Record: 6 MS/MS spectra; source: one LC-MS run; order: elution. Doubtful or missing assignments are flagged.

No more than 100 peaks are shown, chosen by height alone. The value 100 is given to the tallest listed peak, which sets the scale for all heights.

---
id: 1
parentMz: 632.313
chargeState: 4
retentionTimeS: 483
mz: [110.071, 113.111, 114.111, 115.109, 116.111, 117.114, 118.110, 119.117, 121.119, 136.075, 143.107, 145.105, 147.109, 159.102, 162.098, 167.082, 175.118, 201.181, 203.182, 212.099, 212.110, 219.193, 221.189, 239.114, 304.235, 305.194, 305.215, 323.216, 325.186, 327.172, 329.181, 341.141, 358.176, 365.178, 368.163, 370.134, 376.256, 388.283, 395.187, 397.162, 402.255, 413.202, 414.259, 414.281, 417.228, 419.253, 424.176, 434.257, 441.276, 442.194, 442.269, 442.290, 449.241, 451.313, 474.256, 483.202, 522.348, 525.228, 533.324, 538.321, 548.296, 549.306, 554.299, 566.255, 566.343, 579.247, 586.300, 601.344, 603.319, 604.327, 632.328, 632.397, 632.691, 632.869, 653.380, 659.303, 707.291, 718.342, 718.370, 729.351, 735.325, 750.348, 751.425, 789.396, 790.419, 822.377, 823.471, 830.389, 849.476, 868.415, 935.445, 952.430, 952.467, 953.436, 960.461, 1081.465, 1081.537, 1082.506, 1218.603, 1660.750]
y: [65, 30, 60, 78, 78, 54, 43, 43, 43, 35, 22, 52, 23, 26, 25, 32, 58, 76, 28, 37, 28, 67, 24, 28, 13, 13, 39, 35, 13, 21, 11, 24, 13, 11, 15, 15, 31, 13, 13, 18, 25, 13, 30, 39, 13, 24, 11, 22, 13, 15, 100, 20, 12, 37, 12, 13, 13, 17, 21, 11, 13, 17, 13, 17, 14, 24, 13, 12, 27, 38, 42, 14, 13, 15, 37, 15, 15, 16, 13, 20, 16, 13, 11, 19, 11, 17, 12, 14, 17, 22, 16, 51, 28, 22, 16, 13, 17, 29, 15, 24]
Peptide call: (itraq8)-HPNITPGADTHEYAN(deam)SNLNR - 75%
Marked peaks: 442.269 is b1, 116.111 is reporter, 115.109 is reporter, 110.071 is immonium H, 114.111 is reporter, 175.118 is y1, 117.114 is reporter, 952.430 is y8, 118.110 is reporter, 119.117 is reporter, 121.119 is reporter, 414.281 is a1, 604.327 is b9^2, 653.380 is b3, 136.075 is immonium Y, 113.111 is reporter, 603.319 is y5, 579.247 is int. PGADTH, 953.436 is y8 M+1, 434.257 is b5^2, 789.396 is y7, 849.476 is b5-H2O, 718.342 is y6, 442.194 is int. PGADT, 395.187 is y7^2, 325.186 is int. PNI, 586.300 is y5-NH3, 474.256 is b6-NH3^2, 329.181 is int. NIT

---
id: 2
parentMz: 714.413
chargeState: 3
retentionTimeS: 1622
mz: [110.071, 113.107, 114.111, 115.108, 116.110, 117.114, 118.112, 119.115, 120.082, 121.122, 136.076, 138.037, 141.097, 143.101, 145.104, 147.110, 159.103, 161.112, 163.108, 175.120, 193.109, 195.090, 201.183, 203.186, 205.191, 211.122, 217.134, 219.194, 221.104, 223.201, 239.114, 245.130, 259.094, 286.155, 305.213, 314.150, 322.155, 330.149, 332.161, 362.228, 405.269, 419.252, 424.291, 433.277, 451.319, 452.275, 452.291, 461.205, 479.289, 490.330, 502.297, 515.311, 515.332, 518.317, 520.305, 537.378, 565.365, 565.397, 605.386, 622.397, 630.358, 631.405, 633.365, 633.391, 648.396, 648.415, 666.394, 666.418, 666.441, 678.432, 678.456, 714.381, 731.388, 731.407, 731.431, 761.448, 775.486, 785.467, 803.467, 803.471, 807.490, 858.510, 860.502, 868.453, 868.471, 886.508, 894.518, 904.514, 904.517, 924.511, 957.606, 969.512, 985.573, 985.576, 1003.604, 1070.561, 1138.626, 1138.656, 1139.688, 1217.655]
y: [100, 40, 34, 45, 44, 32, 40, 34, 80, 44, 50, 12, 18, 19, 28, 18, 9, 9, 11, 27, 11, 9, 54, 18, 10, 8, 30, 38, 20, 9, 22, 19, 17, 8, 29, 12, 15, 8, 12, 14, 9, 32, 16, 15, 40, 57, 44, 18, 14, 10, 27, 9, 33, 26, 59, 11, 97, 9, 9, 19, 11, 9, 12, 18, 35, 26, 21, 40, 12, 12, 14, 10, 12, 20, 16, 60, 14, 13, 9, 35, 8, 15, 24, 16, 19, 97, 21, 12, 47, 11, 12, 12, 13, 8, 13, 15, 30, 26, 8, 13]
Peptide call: (itraq8)-FITHTVPFSEINK(itraq8) - 95%
Marked peaks: 110.071 is immonium H, 565.365 is b2, 886.508 is b5-H2O, 452.275 is b1, 904.517 is b5, 115.108 is reporter, 121.122 is reporter, 116.110 is reporter, 113.107 is reporter, 118.112 is reporter, 666.418 is b3, 451.319 is y1, 803.471 is b4, 648.396 is b3-H2O, 119.115 is reporter, 114.111 is reporter, 117.114 is reporter, 1138.626 is y7, 305.213 is intact tag, 502.297 is b6^2, 894.518 is y5, 461.205 is int. PFSE, 424.291 is a1, 678.456 is y3, 1003.604 is b6, 785.467 is b4-H2O, 314.150 is int. PFS-H2O, 332.161 is int. PFS, 537.378 is a2, 807.490 is y4, 985.576 is b6-H2O

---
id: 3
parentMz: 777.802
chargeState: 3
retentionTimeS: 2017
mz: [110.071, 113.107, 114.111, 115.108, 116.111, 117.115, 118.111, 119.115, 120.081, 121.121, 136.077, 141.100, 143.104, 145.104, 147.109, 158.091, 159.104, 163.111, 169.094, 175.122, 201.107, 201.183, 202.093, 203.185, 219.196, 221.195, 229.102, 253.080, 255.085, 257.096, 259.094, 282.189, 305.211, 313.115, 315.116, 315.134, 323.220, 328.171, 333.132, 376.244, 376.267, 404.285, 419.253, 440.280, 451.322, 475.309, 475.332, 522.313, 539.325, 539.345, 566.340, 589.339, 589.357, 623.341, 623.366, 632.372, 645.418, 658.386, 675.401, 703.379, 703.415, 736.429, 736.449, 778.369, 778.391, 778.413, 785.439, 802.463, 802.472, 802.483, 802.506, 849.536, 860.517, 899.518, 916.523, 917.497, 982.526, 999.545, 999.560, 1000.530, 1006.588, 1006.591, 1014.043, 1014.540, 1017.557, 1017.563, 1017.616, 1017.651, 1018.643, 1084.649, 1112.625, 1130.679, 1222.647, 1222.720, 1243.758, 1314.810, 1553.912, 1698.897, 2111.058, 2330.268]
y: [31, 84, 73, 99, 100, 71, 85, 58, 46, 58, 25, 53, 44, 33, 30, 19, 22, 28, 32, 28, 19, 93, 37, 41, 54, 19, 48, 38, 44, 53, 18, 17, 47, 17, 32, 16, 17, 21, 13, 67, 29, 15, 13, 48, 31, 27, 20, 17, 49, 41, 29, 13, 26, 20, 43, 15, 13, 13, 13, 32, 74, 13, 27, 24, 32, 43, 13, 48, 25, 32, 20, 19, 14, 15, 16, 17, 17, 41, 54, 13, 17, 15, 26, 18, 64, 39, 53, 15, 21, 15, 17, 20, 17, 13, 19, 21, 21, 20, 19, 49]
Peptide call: (itraq8)-AVNNVNTIIAPALIGK(itraq8)D - 99%
Marked peaks: 116.111 is reporter, 115.108 is reporter, 118.111 is reporter, 113.107 is reporter, 703.415 is b4, 114.111 is reporter, 117.115 is reporter, 376.244 is b1, 121.121 is reporter, 119.115 is reporter, 1017.616 is y7, 305.211 is intact tag, 623.366 is y3, 999.545 is b7-H2O, 1017.563 is b7, 566.340 is y2, 475.309 is b2, 736.449 is y4, 589.357 is b3, 802.472 is b5, 1314.810 is y10, 849.536 is y5, 1112.625 is b8-H2O, 916.523 is b6, 785.439 is b5-NH3, 1000.530 is b7-NH3

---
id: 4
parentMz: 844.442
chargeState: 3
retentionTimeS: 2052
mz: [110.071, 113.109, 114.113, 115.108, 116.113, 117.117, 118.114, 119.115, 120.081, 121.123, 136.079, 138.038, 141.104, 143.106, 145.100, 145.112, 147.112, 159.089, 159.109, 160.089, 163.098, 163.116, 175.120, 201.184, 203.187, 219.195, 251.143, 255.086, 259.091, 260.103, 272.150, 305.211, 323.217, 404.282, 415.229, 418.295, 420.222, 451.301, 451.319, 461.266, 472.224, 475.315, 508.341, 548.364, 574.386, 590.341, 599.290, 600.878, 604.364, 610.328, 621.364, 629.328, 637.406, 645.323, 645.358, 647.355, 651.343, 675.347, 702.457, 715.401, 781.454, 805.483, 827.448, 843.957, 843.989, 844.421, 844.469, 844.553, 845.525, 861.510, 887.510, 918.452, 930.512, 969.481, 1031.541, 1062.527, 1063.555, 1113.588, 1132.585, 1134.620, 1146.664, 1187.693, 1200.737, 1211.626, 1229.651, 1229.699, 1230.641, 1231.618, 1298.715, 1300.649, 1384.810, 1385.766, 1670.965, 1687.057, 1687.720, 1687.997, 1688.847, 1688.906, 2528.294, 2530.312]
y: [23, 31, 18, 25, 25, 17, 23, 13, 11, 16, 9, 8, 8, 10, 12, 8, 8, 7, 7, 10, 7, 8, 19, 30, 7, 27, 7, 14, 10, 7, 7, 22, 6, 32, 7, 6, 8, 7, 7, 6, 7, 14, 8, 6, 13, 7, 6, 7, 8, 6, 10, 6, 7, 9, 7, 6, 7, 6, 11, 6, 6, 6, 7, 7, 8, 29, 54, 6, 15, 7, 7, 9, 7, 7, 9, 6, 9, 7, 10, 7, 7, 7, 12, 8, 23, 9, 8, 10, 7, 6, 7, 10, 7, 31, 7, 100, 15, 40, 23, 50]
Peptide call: (itraq8)-VAVQMNDTHPTLC(cam)IPELMR isolated at M+2 - 98%
Marked peaks: 404.282 is b1, 113.109 is reporter, 115.108 is reporter, 116.113 is reporter, 1229.651 is y10, 110.071 is immonium H, 118.114 is reporter, 305.211 is intact tag, 175.120 is y1, 114.113 is reporter, 117.117 is reporter, 121.123 is reporter, 475.315 is b2, 119.115 is reporter, 574.386 is b3, 702.457 is b4, 1132.585 is y9, 918.452 is y7, 1031.541 is y8, 1211.626 is y10-H2O, 930.512 is b6-NH3, 675.347 is y11-NH3^2, 1300.649 is b9

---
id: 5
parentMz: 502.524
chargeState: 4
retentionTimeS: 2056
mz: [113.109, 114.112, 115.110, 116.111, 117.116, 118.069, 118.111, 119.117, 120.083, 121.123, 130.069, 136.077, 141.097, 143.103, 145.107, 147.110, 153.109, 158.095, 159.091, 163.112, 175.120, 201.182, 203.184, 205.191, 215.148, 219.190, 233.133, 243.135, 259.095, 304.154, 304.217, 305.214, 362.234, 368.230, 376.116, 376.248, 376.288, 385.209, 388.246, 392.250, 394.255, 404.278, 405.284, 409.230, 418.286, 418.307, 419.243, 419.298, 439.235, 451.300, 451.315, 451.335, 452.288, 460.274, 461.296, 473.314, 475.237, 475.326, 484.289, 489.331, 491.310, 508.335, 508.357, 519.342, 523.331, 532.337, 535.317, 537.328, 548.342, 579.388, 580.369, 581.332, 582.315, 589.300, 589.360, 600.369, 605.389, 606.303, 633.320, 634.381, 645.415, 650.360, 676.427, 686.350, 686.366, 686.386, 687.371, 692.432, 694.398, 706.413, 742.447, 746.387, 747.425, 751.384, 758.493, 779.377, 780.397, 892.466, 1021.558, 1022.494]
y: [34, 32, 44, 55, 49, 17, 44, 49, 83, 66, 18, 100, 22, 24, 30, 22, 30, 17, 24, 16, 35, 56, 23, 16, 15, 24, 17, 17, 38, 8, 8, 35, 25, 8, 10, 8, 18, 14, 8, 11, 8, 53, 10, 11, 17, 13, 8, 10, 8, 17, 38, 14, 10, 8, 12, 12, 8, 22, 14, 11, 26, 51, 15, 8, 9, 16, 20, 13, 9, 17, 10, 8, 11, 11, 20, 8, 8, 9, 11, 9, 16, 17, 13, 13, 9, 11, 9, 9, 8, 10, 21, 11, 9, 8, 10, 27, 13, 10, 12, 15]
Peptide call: (itraq8)-VMDEIEIEYAGK(itraq8) isolated at M+2 - 99%
Marked peaks: 136.077 is immonium Y, 121.123 is reporter, 116.111 is reporter, 404.278 is b1, 508.335 is y2, 117.116 is reporter, 119.117 is reporter, 115.110 is reporter, 118.111 is reporter, 451.315 is y1, 113.109 is reporter, 114.112 is reporter, 779.377 is b4, 491.310 is y2-NH3, 742.447 is y4, 535.317 is b2, 376.288 is a1, 892.466 is b5, 376.116 is int. MDE, 405.284 is b1 M+1

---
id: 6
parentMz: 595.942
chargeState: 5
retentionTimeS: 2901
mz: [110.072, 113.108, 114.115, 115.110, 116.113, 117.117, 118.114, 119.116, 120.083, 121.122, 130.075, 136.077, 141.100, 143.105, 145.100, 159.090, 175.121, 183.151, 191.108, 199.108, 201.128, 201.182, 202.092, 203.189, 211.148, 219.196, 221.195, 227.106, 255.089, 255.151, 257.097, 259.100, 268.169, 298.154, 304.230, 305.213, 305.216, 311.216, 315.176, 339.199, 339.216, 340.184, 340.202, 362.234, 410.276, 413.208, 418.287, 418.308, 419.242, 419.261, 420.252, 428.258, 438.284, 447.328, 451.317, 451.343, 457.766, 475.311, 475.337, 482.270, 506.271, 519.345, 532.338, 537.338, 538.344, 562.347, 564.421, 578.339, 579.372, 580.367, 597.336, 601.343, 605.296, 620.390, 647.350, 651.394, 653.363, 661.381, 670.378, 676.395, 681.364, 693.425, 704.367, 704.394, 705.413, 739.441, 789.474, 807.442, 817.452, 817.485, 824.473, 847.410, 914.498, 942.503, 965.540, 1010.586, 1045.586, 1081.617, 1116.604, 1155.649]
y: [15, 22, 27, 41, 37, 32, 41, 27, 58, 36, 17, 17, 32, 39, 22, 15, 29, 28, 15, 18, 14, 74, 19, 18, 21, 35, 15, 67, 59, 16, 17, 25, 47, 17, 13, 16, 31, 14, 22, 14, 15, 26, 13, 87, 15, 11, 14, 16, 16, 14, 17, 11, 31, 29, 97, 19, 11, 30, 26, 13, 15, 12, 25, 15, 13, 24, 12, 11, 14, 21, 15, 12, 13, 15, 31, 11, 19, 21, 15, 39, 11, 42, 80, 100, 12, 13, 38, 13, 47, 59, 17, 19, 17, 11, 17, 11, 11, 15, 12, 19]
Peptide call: (itraq8)-GIGN(deam)GLPLGAVVTTPEIASVMNQK(itraq8) - 85%
Marked peaks: 704.394 is b5, 451.317 is y1, 362.234 is b1, 817.485 is b6, 693.425 is y3, 118.114 is reporter, 115.110 is reporter, 676.395 is y3-NH3, 789.474 is a6, 116.113 is reporter, 121.122 is reporter, 117.117 is reporter, 475.311 is b2, 447.328 is a2, 119.116 is reporter, 114.115 is reporter, 340.184 is int. PEI, 532.338 is b3, 562.347 is y2-NH3, 113.108 is reporter, 653.363 is y9-H2O^2, 1155.649 is b10, 824.473 is y4, 305.213 is intact tag, 1081.617 is y7, 537.338 is int. PLGAVV, 339.199 is int. PLGA, 579.372 is y2, 807.442 is y4-NH3, 1010.586 is b8-NH3

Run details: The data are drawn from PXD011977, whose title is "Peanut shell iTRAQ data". Sample from Arachis hypogaea. Conditions of this sample: run type: fraction series; material: shell; extract: high-pH reversed-phase peptide fraction; itraq channels: mixed treatment conditions. Protease for the digest: trypsin. MS/MS acquired on TripleTOF 5600.